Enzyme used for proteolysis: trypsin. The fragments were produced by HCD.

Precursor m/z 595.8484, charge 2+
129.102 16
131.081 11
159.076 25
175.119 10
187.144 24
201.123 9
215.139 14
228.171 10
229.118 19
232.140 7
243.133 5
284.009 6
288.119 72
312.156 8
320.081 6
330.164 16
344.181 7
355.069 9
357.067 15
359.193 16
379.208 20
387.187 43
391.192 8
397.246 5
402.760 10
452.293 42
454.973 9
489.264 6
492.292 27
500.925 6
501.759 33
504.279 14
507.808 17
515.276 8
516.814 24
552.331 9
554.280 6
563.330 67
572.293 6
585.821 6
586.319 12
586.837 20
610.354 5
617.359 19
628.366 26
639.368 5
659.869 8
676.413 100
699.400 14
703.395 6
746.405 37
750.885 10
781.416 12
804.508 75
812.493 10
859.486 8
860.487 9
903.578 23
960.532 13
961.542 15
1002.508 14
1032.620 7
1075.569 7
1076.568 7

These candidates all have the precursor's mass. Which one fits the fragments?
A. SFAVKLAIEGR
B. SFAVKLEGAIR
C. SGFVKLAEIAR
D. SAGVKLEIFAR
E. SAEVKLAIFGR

Candidate E. Matching the b and y ions to the spectrum gives 3 for A, 2 for B, 3 for C, 5 for D and 19 for E.

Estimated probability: 99%
Identified fragments:
  131.081 a2
  159.076 b2
  175.119 y1
  201.123 int. EV-CO
  228.171 int. VK
  229.118 int. EV
  232.140 y2
  288.119 b3
  359.193 a4
  379.208 y3
  387.187 b4
  402.760 y7++
  452.293 y8++
  492.292 y4
  507.808 y9-H2O++
  516.814 y9++
  552.331 y10++
  563.330 y5
  586.837 p-H2O++
  610.354 b6-H2O
  628.366 b6
  676.413 y6
  699.400 b7
  804.508 y7
  812.493 b8
  903.578 y8
  1032.620 y9